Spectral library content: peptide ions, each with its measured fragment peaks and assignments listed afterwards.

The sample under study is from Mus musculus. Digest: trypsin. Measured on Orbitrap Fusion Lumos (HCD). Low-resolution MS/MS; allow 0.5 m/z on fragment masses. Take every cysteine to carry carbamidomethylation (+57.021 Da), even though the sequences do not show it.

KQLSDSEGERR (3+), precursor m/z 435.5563
110.15; 6,
129.22; 42 [b2(2+)],
130.30; 8,
147.17; 7,
159.05; 4,
166.24; 8 [y2(2+)],
175.17; 15 [y1],
214.49; 5,
219.54; 4,
222.22; 4,
234.22; 4,
239.24; 5,
240.23; 9 [b2-NH3],
259.46; 14 [y4(2+)],
262.60; 4,
267.28; 5,
278.27; 6,
313.22; 4,
319.32; 8,
331.31; 8 [y2],
333.93; 4,
343.15; 6,
358.91; 4,
360.46; 4,
367.54; 46 [y6(2+)],
371.35; 33,
378.56; 8,
385.21; 9,
386.23; 15,
386.98; 8,
388.57; 11,
393.14; 5,
394.40; 29,
396.66; 4,
398.40; 4,
399.30; 6,
400.38; 19,
402.49; 4,
403.79; 9,
408.17; 4,
409.31; 10,
415.84; 5,
416.48; 5,
417.25; 10,
418.39; 25,
423.64; 11 [b8(2+)],
424.82; 23 [y7(2+)],
426.60; 19,
427.68; 5,
430.09; 100,
468.52; 30 [y8(2+)],
500.34; 6,
517.38; 4 [y4],
525.04; 73 [y9(2+)],
526.17; 4,
555.19; 8,
571.03; 11,
572.29; 7 [b5],
580.25; 52,
589.07; 92 [y10(2+)],
594.19; 7,
644.25; 4,
684.32; 4,
716.33; 4
Match probability: 99%

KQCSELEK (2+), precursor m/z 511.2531
129.16; 94,
130.15; 23,
147.17; 55 [y1],
157.10; 56,
185.12; 48,
217.25; 15,
228.20; 20,
244.26; 15,
258.10; 26,
276.44; 15,
289.22; 15,
311.16; 16,
324.90; 12,
356.16; 13,
372.28; 21,
376.63; 13,
383.45; 12,
388.93; 86 [y3 or a3],
393.92; 12,
399.04; 12 [b3-H2O],
399.95; 19 [b3-NH3],
412.27; 37,
416.92; 19 [b3],
422.50; 31,
423.20; 22,
431.51; 19,
435.25; 44,
436.52; 16,
437.74; 17,
446.44; 13,
447.42; 14,
449.14; 19,
450.18; 19,
454.31; 26,
455.20; 16,
458.87; 36,
461.95; 17,
462.65; 15,
467.86; 14,
475.10; 13,
476.13; 15,
478.21; 15,
479.15; 18,
480.93; 13,
489.32; 17,
489.93; 13,
490.60; 19,
492.32; 17,
493.34; 55,
494.42; 35,
495.79; 12,
501.40; 19,
502.27; 72 [parent-H2O(2+)],
503.18; 100,
534.07; 16,
600.80; 15,
607.26; 16,
633.29; 13 [b5],
636.53; 13,
765.29; 33 [y6],
775.30; 17,
776.55; 16,
837.16; 12,
923.47; 14
Match probability: 99%

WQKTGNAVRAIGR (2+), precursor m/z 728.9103
120.20; 8,
157.22; 12 [y1-H2O],
175.22; 10 [y1],
185.30; 39,
213.16; 23,
217.20; 6,
229.33; 6,
245.09; 13,
328.33; 27 [y3-NH3],
337.34; 6,
343.39; 6,
346.41; 8,
354.20; 7,
355.07; 6,
369.31; 14,
373.43; 6,
393.59; 8,
416.11; 7,
431.31; 7,
467.98; 9,
482.48; 11,
486.33; 9,
500.43; 52,
501.48; 9,
521.41; 8 [b9(2+)],
534.69; 6,
543.74; 25,
544.44; 45 [b4],
545.32; 10 [b4 isotope],
556.58; 18,
558.32; 6,
565.71; 100,
577.82; 7,
583.29; 8 [b5-H2O],
592.72; 6,
601.39; 12 [b5],
602.25; 6,
614.22; 8,
623.23; 63,
628.91; 10,
662.00; 9,
668.27; 7,
671.39; 32 [y6],
672.27; 14 [y6 isotope],
673.30; 7,
679.49; 7,
684.61; 10,
685.37; 8,
694.18; 7,
700.42; 10,
707.48; 10,
708.20; 20,
711.68; 13,
716.66; 7,
720.08; 7 [parent-H2O(2+)],
721.38; 8,
723.45; 21,
742.51; 9 [y7],
784.19; 7,
785.04; 7,
786.16; 8,
799.46; 7,
800.45; 8,
1245.40; 7
Match probability: 98%

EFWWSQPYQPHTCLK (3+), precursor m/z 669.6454
130.19; 11 [y1-NH3],
147.20; 7 [y1],
159.10; 68 [imm W],
160.00; 10,
186.18; 10,
187.27; 11,
214.31; 10,
216.13; 11,
249.21; 20 [a2],
259.14; 8 [b2-H2O],
277.28; 17 [b2],
373.26; 9,
389.27; 9,
391.19; 13,
445.26; 9 [b3-H2O],
458.28; 7,
463.12; 15 [b3],
473.64; 7,
516.00; 8,
521.23; 8 [y4],
522.31; 7,
524.33; 7,
526.69; 14,
527.55; 14,
559.65; 7,
570.22; 9,
572.58; 100 [y9(2+)],
578.14; 29,
591.29; 12,
596.31; 7,
597.37; 7,
598.11; 9,
603.18; 8,
613.53; 8,
615.28; 7,
627.37; 19,
628.04; 10,
628.78; 16,
631.50; 13,
636.59; 14 [y10(2+)],
642.58; 19,
643.45; 7,
648.47; 9,
649.38; 13 [b4],
652.14; 14,
655.17; 10,
657.66; 11,
660.45; 9,
661.33; 12,
664.31; 40,
665.35; 7,
666.25; 7,
672.64; 7,
680.23; 55 [y11(2+)],
688.52; 9,
717.00; 9,
717.91; 9,
755.47; 42 [y6],
772.98; 28 [y12(2+)],
773.92; 7,
789.47; 10,
790.26; 14,
1143.40; 8,
1144.87; 9
Match probability: 99%

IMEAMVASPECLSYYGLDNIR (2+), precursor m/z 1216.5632
169.22; 19,
175.21; 27 [y1],
217.39; 33 [a2],
245.19; 31 [b2],
261.26; 22,
302.28; 28,
329.15; 29,
332.24; 75,
347.34; 18,
369.18; 23,
373.34; 21,
374.51; 49,
385.36; 16 [y3-NH3],
387.12; 32,
400.37; 18,
402.60; 94 [y3],
413.31; 20,
415.34; 16,
418.37; 19,
430.28; 18,
431.20; 25,
445.24; 87 [b4],
446.30; 17 [b4 isotope],
460.32; 17,
463.26; 31,
483.13; 22,
484.37; 18,
489.34; 19,
494.95; 16,
499.31; 30 [y4-H2O],
500.23; 49,
502.35; 23,
514.30; 20,
516.21; 19,
517.42; 88 [y4],
526.16; 20,
544.36; 56,
548.35; 24 [a5],
562.27; 32,
571.45; 22,
576.22; 53 [b5],
577.08; 23 [b5 isotope],
585.19; 16,
588.43; 17,
609.48; 19,
615.41; 36,
616.44; 37,
617.52; 18,
630.45; 35 [y5],
633.25; 34,
647.28; 47,
648.30; 16,
675.50; 100 [b6],
687.34; 89 [y6],
702.40; 24,
718.39; 20 [a7],
734.37; 19,
746.14; 48,
747.33; 25,
1100.39; 20 [y9],
1111.42; 18,
1112.44; 16,
1208.04; 70 [parent-H2O(2+)],
1211.50; 16
Match probability: 99%